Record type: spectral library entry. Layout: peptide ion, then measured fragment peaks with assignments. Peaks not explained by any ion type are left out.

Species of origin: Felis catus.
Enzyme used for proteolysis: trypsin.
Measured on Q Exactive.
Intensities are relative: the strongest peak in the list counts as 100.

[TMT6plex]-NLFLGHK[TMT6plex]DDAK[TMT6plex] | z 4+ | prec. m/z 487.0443
110.072 96 immonium H
120.081 100 immonium F
167.093 11 int(GH-28)
195.088 8 int(GH)
230.170 88 whole tag
316.220 5 a1
344.213 49 b1
376.276 19 y1
391.233 13 y6^3
410.240 7 y7^3
429.303 23 a2
447.313 35 y2
457.298 84 b2
461.944 5 b8^3
500.285 7 b9^3
517.817 41 y5^2
552.343 2 int(GHK[TMT6plex])
562.340 15 y3
576.371 10 a3
586.346 17 y6^2
588.318 6 int(K[TMT6plex]DD)
604.366 54 b3
614.857 40 y7^2
667.375 4 int(GHK[TMT6plex]D)
671.398 13 y8^2
677.368 23 y4
717.450 14 b4
749.923 2 b9^2
774.472 27 b5
Estimated confidence: firm

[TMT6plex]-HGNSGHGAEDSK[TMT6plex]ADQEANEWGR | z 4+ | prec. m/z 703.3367
110.072 100 immonium H
112.088 4 immonium R-17
158.092 4 y1-17
159.092 7 immonium W
167.093 8 int(GH-28)
175.119 9 y1
195.088 7 int(GH)
230.170 22 whole tag
269.651 2 b3^2
304.163 4 b4-18^2
332.673 6 b5-18^2
341.678 6 b5^2
367.229 8 b1
410.208 18 b6^2
418.220 12 y3
424.251 2 b2
429.712 2 b7-18^2
438.718 28 b7^2
474.235 9 b8^2
538.296 7 b3
545.947 4 b12^3
596.270 5 b10^2
607.967 12 b14^3
625.327 10 b4
654.352 6 a5
661.308 4 y5
664.335 5 b5-18
682.347 41 b5
693.670 3 b16^3
694.004 4 b16^3+i
698.832 4 precursor-18^4
699.088 12 precursor-17^4
699.340 10 precursor-17^4+i
710.332 4 y17^3
732.340 7 y6
810.400 14 y12^2
861.388 6 y7
867.917 6 y13^2
932.436 11 y14^2
967.959 9 y15^2
972.421 4 y8-17
989.444 14 y8
996.469 30 y16^2
1175.499 5 y10
Estimated confidence: firm